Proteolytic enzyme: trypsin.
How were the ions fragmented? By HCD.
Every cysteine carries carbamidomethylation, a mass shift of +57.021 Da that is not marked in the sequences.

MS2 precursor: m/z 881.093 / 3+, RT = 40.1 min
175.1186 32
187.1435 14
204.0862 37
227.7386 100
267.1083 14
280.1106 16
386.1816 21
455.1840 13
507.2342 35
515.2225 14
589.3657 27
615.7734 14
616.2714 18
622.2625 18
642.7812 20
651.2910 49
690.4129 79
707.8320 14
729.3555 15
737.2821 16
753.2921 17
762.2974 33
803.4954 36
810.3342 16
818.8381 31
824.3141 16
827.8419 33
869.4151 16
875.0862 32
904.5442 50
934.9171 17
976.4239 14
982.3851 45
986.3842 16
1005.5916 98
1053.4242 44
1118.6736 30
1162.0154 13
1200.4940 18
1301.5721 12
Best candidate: TFHETLN[+0.9840]CCGSNTLTTLTTTVLR (about even, 45%); or TFHETLNCCGSN[+0.9840]TLTTLTTTVLR (about even, 45%)
The peaks do not settle the modification site.
Peak annotations, taking the likeliest candidate: 175.1186 [y1], 267.1083 [internal HE], 386.1816 [b3], 515.2225 [b4], 589.3657 [y5], 616.2714 [b5], 690.4129 [y6], 729.3555 [b6], 753.2921 [b13-H2O^2], 762.2974 [b13^2], 803.4954 [y7], 818.8381 [b14^2], 875.0862 [precursor-H2O^3], 904.5442 [y8], 976.4239 [b17^2], 1005.5916 [y9], 1118.6736 [y10]